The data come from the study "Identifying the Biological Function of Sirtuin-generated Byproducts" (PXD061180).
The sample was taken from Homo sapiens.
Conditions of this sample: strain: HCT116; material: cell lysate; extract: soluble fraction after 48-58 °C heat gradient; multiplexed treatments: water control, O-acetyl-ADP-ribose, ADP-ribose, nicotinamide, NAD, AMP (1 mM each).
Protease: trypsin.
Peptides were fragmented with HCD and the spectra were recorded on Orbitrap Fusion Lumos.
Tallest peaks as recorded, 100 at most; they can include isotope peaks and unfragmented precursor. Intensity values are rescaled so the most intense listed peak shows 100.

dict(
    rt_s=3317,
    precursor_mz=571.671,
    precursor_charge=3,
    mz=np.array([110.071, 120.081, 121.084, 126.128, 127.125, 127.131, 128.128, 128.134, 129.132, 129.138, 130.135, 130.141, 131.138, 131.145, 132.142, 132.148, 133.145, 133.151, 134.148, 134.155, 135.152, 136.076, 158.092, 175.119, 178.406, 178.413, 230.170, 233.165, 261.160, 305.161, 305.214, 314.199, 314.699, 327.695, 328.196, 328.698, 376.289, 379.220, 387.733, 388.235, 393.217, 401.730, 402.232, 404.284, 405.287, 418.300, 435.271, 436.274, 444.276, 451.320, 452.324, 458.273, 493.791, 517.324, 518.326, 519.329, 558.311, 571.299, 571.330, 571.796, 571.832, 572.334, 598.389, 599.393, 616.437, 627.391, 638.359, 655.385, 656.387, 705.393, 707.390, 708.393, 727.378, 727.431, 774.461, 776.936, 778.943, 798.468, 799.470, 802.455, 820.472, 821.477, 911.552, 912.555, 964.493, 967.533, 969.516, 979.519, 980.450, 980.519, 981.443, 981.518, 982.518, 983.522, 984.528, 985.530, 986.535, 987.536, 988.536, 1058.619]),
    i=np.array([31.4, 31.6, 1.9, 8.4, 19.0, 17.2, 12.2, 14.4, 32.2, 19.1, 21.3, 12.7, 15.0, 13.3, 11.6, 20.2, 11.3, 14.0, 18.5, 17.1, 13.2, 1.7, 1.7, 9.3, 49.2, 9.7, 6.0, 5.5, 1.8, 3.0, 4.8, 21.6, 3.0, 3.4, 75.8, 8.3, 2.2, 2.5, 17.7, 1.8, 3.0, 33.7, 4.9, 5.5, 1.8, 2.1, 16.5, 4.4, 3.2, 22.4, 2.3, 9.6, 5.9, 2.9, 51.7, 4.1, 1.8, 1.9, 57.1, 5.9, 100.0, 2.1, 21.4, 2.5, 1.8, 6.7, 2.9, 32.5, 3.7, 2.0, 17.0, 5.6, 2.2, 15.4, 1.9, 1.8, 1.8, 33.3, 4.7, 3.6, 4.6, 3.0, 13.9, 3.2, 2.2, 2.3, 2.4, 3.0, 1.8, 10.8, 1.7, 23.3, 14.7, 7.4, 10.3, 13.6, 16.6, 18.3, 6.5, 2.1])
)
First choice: [TMTpro]-VNHFIAEFK[TMTpro] (near certain)
Mods: a TMTpro tag on the N-terminus and a TMTpro tag on K9 | Chemical formula: C69[13C]14H127N15[15N]4O19 | Intensity explained: 60% | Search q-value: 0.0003 | From protein: Heat shock cognate 71 kDa protein (HSPA8, P11142) | Protein positions: 238-246 | Organism: Homo sapiens | Cleavage: one end was not made by the enzyme
Assignments: {"328.196": "b3 2+", "518.326": "b2", "401.730": "b4 2+", "798.468": "y4", "655.385": "b3", "129.132": "tag reporter", "120.081": "imm F", "110.071": "imm H", "451.320": "y1", "598.389": "y2", "130.135": "tag reporter", "132.148": "tag reporter", "129.138": "tag reporter", "127.125": "tag reporter", "134.148": "tag reporter", "127.131": "tag reporter", "134.155": "tag reporter", "727.431": "y3", "131.138": "tag reporter", "128.134": "tag reporter", "133.151": "tag reporter", "911.552": "y5", "131.145": "tag reporter", "135.152": "tag reporter", "130.141": "tag reporter", "128.128": "tag reporter", "132.142": "tag reporter", "133.145": "tag reporter", "458.273": "b5 2+", "126.128": "tag reporter", "328.698": "b3 2+ iso1", "627.391": "a3", "493.791": "b6 2+", "233.165": "internal FI-CO", "404.284": "b1", "402.232": "b4 2+ iso1", "305.214": "whole tag", "799.470": "y4 iso1", "519.329": "b2 iso1", "656.387": "b3 iso1", "802.455": "b4", "912.555": "y5 iso1", "393.217": "b4-NH3 2+", "638.359": "b3-NH3", "599.393": "y2 iso1", "452.324": "y1 iso1", "376.289": "a1", "1058.619": "y6", "121.084": "imm F iso1", "774.461": "a4", "261.160": "internal FI", "405.287": "b1 iso1", "558.311": "b7 2+"}